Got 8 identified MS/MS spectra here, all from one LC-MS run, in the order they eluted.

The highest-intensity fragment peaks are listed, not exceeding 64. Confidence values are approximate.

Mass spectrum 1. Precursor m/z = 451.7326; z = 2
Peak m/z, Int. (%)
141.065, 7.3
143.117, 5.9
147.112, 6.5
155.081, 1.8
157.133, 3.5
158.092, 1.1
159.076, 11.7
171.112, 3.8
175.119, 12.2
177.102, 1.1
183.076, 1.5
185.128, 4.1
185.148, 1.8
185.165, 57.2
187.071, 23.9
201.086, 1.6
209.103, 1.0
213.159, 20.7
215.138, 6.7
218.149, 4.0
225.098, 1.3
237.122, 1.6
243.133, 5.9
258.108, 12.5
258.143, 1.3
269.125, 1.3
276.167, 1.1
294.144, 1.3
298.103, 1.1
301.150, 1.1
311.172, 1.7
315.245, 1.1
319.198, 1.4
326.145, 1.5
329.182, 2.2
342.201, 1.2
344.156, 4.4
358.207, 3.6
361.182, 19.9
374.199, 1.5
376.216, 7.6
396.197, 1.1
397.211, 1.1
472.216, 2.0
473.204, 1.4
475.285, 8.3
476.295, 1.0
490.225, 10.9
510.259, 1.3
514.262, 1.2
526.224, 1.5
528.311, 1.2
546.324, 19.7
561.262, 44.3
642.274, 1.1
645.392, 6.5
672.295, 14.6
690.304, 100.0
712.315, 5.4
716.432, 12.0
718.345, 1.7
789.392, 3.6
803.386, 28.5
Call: VLEAEGER, probability 99%
Peak assignments:
158.092  y1-17
159.076  internal EG-28
175.119  y1
183.076  internal EA-18
185.165  a2
187.071  internal EG
201.086  internal EA
213.159  b2
215.138  internal LE-28
243.133  internal LE
258.108  internal AEG
342.201  b3
344.156  y3-17
361.182  y3
472.216  y4-18
490.225  y4
561.262  y5
672.295  y6-18
690.304  y6
803.386  y7

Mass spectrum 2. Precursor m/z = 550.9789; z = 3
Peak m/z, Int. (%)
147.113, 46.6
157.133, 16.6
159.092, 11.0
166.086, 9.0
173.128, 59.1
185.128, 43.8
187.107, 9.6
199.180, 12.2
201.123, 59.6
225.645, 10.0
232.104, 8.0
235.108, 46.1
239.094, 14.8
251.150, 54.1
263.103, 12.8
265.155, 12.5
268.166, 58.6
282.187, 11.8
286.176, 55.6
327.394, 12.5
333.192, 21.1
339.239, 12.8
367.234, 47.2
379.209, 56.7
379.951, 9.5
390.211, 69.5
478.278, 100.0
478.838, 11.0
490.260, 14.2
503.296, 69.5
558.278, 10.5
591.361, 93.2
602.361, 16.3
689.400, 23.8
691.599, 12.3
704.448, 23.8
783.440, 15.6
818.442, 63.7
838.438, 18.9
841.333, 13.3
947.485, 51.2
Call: IHQVLIEESVLGWK, probability 99%
Peak assignments:
147.113  y1
159.092  immonium W
187.107  internal SV
251.150  b2
333.192  y2
379.209  b3
390.211  y3
478.278  b4
503.296  y4
591.361  b5
602.361  y5
689.400  y6
704.448  b6
818.442  y7
947.485  y8

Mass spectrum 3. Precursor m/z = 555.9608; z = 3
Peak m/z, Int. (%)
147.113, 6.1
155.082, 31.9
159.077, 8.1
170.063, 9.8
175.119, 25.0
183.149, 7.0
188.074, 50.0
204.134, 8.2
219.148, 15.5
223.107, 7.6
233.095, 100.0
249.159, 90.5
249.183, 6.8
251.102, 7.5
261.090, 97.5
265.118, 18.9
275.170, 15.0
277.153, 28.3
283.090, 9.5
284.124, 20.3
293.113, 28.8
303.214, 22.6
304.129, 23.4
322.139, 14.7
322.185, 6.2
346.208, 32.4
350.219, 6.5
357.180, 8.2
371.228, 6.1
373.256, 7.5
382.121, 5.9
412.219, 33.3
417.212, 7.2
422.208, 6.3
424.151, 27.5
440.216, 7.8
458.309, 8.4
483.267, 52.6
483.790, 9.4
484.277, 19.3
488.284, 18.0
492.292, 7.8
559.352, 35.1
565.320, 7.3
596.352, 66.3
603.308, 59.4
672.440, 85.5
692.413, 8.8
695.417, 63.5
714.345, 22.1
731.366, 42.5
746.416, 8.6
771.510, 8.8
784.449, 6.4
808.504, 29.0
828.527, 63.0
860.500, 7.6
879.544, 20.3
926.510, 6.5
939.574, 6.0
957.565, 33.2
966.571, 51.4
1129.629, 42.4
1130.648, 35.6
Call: MEYIYSALVLHAAGK, probability 99%
Peak assignments:
147.113  y1
204.134  y2
233.095  a2
261.090  b2
275.170  y3
304.129  internal YSA-18
322.139  internal YSA
322.185  internal LHA
346.208  y4
350.219  internal VLH
371.228  internal SALV
424.151  b3
440.216  internal YIY
483.267  y5
483.790  y10^2
565.320  y11^2
596.352  y6
695.417  y7
808.504  y8
879.544  y9
966.571  y10
1129.629  y11

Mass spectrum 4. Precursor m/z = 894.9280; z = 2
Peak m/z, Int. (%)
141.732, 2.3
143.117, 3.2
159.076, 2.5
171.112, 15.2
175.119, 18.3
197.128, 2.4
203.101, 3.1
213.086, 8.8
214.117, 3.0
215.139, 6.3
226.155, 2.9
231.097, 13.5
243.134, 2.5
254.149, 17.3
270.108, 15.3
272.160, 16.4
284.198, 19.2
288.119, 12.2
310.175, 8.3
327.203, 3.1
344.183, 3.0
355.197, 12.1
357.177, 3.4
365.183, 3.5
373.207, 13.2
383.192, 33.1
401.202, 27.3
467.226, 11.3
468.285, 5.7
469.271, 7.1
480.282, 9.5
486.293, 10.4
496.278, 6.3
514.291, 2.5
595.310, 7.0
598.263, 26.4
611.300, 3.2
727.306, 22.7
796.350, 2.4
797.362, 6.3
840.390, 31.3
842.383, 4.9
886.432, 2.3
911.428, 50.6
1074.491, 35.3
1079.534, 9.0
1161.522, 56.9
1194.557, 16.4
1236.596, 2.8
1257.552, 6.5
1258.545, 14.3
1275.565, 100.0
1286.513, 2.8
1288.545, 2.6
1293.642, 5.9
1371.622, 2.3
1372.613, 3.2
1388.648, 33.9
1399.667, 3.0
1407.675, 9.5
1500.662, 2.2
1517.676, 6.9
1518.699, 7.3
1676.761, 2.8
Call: LGTEINSYALEMYER, probability 99%
Peak assignments:
143.117  a2
159.076  internal GT
171.112  b2
175.119  y1
203.101  internal TE-28
213.086  internal TE-18
215.139  internal EI-28
231.097  internal TE
243.134  internal EI
254.149  b3-18
270.108  internal GTE-18
272.160  b3
288.119  internal GTE
344.183  internal TEI
357.177  internal EIN
373.207  a4
383.192  b4-18
401.202  b4
467.226  y3
486.293  a5
496.278  b5-18
514.291  b5
598.263  y4
611.300  b6-17
727.306  y5
840.390  y6
911.428  y7
1074.491  y8
1161.522  y9
1257.552  y10-18
1258.545  y10-17
1275.565  y10
1371.622  y11-17
1372.613  y11-17+i
1388.648  y11
1500.662  y12-17

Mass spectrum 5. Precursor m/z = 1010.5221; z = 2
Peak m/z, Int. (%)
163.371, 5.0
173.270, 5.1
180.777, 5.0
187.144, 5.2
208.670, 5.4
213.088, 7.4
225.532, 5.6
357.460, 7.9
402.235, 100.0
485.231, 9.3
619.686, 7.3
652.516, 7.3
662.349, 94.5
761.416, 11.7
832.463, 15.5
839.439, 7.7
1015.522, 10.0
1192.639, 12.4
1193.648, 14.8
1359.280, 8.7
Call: ETLPTSAQFNVAVPYPGTK, probability 90%
Peak assignments:
213.088  b2-18
402.235  y4
662.349  y6
761.416  y7
832.463  y8
1192.639  y11
1193.648  y11+i

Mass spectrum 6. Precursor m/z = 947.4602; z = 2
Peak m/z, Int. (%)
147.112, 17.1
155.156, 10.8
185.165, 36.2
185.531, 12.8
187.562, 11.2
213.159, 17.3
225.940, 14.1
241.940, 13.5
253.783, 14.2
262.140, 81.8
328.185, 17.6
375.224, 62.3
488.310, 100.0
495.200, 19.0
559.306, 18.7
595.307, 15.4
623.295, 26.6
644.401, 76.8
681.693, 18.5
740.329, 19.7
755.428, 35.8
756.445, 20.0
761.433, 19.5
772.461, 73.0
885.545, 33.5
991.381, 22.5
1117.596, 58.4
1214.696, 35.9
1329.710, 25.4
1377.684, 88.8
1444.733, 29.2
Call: TGGSM(ox)DDSELIQGVIIDK, probability 99%
Peak assignments:
147.112  y1
185.165  internal VI-28
213.159  internal VI
262.140  y2
375.224  y3
488.310  y4
644.401  y6
755.428  y7-17
772.461  y7
885.545  y8
991.381  b10-18
1214.696  y11
1329.710  y12
1444.733  y13

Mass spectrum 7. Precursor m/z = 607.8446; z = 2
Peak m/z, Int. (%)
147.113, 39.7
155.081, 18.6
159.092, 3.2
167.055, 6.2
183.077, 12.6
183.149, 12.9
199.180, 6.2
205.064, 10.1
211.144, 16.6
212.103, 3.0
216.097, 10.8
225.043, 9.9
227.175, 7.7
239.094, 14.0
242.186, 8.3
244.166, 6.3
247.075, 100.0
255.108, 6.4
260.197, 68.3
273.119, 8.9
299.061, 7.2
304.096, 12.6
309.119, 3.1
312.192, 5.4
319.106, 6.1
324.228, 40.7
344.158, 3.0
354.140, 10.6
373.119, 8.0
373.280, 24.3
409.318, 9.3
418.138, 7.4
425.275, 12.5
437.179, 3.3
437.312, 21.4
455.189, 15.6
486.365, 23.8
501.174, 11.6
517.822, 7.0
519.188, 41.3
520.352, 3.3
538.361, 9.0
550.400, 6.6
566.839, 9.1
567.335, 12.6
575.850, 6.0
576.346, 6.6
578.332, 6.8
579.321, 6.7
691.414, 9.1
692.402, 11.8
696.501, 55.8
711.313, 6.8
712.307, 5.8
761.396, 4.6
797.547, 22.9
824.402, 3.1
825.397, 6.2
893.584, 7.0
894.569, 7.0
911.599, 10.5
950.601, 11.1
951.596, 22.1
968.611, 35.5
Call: (ac)-GM(ox)GNTPILILK, probability 99%
Peak assignments:
147.113  y1
183.077  b2-64
183.149  internal PI-28
199.180  internal IL-28
205.064  internal M(ox)G
211.144  internal PI
216.097  internal NT
227.175  internal IL
242.186  y2-18
247.075  b2
255.108  internal GNT-18
260.197  y2
273.119  internal GNT
304.096  b3
312.192  internal TPI
319.106  internal M(ox)GN
324.228  internal PIL
354.140  b4-64
373.280  y3
418.138  b4
425.275  internal TPIL
437.312  internal PILI
455.189  b5-64
486.365  y4
501.174  b5-18
519.188  b5
550.400  internal PILIL
696.501  y6
711.313  b7-18
797.547  y7
824.402  b8-18
893.584  y8-18
894.569  y8-17
911.599  y8
950.601  y9-18
968.611  y9

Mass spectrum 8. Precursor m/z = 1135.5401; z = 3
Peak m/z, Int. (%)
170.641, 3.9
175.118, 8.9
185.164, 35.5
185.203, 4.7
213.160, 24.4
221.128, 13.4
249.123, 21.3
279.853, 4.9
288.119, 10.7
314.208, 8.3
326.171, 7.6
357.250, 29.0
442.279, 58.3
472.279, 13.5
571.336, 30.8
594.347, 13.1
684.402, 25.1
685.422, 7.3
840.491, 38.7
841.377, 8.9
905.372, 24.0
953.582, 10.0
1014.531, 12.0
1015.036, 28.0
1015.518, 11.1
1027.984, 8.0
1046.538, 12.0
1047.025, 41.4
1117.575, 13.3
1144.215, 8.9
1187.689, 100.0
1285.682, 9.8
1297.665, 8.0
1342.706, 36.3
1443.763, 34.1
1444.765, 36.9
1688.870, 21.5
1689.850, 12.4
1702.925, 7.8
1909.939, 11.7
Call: VITADTYDDDGFPIDM(ox)GLM(ox)DPHLGVIEPGLR, probability 90%
Peak assignments:
175.118  y1
185.164  a2
213.160  b2
288.119  internal TAD
314.208  b3
326.171  internal PID
442.279  y4
594.347  y11^2
684.402  y6
840.491  y8
953.582  y9
1014.531  y19-64^2
1015.036  y19-64^2+i
1046.538  y19^2
1187.689  y11
1285.682  y12-17

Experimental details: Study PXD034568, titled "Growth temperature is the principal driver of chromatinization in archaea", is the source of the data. The study asks what drives the large variation in nucleoid-associated protein (NAP) abundance across archaea, combining phylogenomics with quantitative proteomics. This deposit holds whole-cell extract proteomes of Methanomassiliicoccus luminyensis, used to measure relative NAP investment as a fraction of total protein. Anaerobic 10-day cultures pelleted; PreOmics iST kit lysis, sonication, Trypsin/LysC digestion; 100 µg loaded. Label-free DDA on Q Exactive with nano- or micro-flow C18 LC, positive mode, HCD top-12/top-10. Experimental condition: organism: Methanomassiliicoccus luminyensis; strain: DSM 25720; material: cells; extract: whole cell extract; time: 10 days growth. Cleavage enzyme: trypsin. Acquisition: HCD on Q Exactive.